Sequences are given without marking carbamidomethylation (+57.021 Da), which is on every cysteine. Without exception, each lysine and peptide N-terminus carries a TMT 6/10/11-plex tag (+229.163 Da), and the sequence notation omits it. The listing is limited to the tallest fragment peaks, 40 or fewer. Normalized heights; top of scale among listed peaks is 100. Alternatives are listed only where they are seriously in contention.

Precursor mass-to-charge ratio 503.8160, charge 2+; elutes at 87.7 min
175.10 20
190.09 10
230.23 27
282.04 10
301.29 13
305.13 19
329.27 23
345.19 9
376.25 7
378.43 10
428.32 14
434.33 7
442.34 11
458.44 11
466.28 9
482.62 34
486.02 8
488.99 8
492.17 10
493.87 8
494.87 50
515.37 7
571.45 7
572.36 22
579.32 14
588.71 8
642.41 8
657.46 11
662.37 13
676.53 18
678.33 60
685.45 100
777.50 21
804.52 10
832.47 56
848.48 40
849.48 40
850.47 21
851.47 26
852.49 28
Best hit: VVSGLFR
Confidence: near certain
Elemental formula: C44[13C]4H80N11[15N]O11 | Intensity explained: 52% | Bonds covered: 6 of 6 | Source protein: Sacsin (SACS, Q9NZJ4) | Protein positions: 3880-3886 | Taxon: Homo sapiens | Measured neutral mass: 1005.617 Da | Stretches of unproven order: none
Peak annotations: 175.10 -> y1, 492.17 -> y4, 579.32 -> y5, 678.33 -> y6, 329.27 -> b1, 428.32 -> b2, 515.37 -> b3, 572.36 -> b4, 685.45 -> b5, 832.47 -> b6, 305.13 -> y2-NH3, 301.29 -> a1, 657.46 -> a5, 804.52 -> a6, 494.87 -> prec-H2O 2+

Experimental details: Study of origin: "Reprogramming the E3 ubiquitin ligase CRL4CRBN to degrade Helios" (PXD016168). The sample under study is from Homo sapiens. Sample details: run type: fraction series; strain: Jurkat; material: cells; health: T-cell acute lymphoblastic leukemia cell line; time: 4 hours; tmt channels: vehicle (DMSO) x3, ALV1 1 µM, ALV2 1 µM; fraction: 2. Proteins were digested with trypsin. Spectra were acquired by CID fragmentation; the instrument was Orbitrap Fusion Lumos. Fragments were measured at unit resolution, so match them within 0.5 m/z.